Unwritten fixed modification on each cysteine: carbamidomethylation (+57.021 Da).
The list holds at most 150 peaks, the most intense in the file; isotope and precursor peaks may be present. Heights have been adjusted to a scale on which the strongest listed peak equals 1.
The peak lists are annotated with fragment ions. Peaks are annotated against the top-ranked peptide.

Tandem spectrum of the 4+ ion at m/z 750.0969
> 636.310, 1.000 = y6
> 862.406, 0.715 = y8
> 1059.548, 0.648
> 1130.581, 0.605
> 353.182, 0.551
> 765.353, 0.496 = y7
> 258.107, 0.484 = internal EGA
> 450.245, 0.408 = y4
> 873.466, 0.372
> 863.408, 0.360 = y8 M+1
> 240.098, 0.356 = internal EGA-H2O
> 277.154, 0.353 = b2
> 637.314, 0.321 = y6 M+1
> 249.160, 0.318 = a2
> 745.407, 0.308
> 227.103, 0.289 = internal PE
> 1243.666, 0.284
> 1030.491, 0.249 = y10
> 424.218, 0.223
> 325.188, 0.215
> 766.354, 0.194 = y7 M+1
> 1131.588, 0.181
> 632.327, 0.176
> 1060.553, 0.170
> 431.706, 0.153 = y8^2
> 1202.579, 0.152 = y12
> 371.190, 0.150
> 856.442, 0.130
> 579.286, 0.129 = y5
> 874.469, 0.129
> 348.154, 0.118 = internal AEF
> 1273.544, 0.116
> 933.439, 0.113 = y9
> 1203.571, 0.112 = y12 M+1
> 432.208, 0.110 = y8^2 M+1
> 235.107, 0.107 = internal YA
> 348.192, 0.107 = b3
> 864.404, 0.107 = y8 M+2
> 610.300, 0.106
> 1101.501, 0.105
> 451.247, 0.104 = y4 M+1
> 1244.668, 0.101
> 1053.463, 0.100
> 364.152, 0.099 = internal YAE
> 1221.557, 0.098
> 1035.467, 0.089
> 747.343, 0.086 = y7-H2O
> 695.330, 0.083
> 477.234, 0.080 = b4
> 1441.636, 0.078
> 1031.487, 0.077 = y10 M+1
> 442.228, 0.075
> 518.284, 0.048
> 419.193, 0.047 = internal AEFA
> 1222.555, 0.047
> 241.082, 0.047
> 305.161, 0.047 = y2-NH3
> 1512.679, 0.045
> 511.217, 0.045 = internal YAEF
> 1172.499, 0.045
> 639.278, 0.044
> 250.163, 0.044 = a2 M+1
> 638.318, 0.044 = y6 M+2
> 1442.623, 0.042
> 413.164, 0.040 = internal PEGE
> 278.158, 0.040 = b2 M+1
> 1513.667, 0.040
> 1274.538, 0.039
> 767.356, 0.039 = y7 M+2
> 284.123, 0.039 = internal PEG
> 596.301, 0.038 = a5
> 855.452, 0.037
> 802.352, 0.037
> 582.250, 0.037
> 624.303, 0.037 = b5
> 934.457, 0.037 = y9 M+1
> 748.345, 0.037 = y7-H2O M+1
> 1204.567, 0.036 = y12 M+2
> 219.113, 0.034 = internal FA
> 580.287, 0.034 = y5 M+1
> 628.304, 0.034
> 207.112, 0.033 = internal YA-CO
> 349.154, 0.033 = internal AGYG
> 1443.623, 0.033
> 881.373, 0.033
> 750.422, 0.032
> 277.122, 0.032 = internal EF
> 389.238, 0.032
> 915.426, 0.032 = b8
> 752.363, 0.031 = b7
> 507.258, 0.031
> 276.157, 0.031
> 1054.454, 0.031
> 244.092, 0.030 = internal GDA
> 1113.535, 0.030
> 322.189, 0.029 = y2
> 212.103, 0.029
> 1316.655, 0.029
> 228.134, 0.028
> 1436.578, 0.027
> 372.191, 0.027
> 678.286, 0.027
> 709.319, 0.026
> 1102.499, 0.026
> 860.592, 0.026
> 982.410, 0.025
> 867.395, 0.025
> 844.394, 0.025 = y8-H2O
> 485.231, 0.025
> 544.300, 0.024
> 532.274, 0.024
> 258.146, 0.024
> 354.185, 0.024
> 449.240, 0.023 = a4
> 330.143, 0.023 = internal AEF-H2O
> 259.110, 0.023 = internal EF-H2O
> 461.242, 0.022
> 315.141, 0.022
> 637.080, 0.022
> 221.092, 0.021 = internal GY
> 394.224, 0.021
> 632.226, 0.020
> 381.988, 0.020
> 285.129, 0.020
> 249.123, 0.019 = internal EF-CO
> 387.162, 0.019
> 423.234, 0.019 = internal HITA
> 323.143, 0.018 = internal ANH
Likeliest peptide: IYAEFAGYGESGDANHITAPAPEGEGAFR (near certain)
Elemental formula: C133H189N35O45 | Mass error: +0.3 ppm | Share of listed intensity explained: 56% | Backbone bonds with an ion: 15 of 28 | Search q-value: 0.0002 | Measured neutral mass: 2996.358 Da | Residues whose order the peaks leave open: I1-Y2, A6-G7, G9-I17, T18-A19, G26-A27, F28-R29

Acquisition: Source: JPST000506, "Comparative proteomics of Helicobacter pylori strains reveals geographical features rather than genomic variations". Sample conditions: organism: Helicobacter pylori. Proteolysis: trypsin.